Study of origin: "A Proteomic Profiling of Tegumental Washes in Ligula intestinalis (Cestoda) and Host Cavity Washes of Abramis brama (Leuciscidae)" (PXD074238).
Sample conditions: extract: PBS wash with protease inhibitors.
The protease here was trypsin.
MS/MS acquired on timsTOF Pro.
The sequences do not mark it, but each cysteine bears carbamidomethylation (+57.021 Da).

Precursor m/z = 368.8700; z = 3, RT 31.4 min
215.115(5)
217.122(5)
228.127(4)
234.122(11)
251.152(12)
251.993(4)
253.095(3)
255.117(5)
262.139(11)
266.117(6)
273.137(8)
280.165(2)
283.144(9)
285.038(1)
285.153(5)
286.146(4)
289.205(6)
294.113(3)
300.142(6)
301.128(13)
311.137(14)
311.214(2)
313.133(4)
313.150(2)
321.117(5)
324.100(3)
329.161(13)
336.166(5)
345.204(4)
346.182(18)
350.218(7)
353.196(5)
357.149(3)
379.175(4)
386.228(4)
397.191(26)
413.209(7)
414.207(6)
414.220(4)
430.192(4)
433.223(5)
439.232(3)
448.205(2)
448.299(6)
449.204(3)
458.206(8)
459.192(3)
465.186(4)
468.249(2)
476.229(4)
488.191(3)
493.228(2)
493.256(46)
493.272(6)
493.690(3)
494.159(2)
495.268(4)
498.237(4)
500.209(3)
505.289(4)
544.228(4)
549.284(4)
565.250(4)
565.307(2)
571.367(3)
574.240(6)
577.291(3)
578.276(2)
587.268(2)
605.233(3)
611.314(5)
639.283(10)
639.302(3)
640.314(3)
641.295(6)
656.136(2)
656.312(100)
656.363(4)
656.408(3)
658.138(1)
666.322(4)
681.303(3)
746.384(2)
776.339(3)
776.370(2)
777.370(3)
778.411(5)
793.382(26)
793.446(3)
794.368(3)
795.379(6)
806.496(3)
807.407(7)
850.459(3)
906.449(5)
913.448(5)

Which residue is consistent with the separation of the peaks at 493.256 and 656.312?
A gap of 163.056 fits tyrosine (Y), residue mass 163.063.

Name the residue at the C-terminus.
That is arginine (R).

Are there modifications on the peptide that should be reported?
No, there is none to report.

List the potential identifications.
VVLHYFNGR
Estimated probability: 99%

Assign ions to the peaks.
y5 656.31, y4 493.26, y6²⁺ 397.19, y6 793.38, y3 346.18, int YF 311.14, int HY 301.13, y3-NH3 329.16, int LH 251.15, y5-NH3 639.28, int YF-CO 283.14, int VLH 350.22, y2-NH3 215.12, y7 906.45, b8-NH3 913.45, y4-NH3 476.23, y6-NH3 776.34

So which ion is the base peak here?
Peak m/z 656.312 -> y5: the last 5 residues (YFNGR), charge 1+.

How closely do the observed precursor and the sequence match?
By calculation the m/z is 368.8698, which means an error of +0.5 ppm.

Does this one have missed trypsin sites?
No, none.